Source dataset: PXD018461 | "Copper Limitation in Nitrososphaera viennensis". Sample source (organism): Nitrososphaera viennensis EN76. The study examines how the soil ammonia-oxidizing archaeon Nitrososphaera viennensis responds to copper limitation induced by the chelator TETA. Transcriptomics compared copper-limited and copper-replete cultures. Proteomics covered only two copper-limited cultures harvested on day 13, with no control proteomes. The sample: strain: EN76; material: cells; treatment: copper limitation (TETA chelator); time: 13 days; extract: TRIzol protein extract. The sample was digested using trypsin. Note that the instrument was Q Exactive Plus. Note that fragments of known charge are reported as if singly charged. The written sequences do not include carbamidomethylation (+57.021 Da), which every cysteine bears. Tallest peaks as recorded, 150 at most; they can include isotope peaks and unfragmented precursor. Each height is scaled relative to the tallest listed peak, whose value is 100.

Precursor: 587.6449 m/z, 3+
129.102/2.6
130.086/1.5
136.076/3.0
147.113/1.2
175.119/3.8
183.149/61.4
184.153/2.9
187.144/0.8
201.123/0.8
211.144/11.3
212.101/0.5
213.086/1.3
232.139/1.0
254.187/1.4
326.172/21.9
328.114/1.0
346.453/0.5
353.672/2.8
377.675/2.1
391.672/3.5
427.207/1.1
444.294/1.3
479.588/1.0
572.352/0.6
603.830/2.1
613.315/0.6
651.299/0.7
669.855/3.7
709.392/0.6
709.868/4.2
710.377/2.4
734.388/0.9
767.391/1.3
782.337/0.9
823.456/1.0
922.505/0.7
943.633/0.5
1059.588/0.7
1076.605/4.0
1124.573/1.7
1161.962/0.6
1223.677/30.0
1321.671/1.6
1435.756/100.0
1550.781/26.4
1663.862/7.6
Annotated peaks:
- 175.119: y1 +R
- 232.139: y2 +G
- 444.294: y4 +VI
- 572.352: y5 +Q
- 823.456: y7 +NH
- 1076.605: y9 +PR
- 1223.677: y10 +F
- 669.855: y11++ +D
- 1435.756: y12 +P
- 1550.781: y13 +D
- 1663.862: y14 +I
- 211.144: b2 +PI
- 326.172: b3 +D
- 1059.588: y9-NH3
- 603.830: y10-NH3++
- 1321.671: y11-NH3
- 709.868: y12-NH3++
- 183.149: a2
- 213.086: internal-DP
- 328.114: internal-DPD
- 184.153: a2 isotope
Best hit: PIDPDFPRNHQVIGR, 99%
Elemental formula: C78H121N25O22 | Precursor mass error: +0.6 ppm | Share of listed intensity explained: 90% | Backbone bonds with an ion: 11 of 14 | Taxon: Nitrososphaera viennensis | Neutral mass: 1759.913 Da | Order not fixed by the main ion series: P7-R8, N9-H10, V12-I13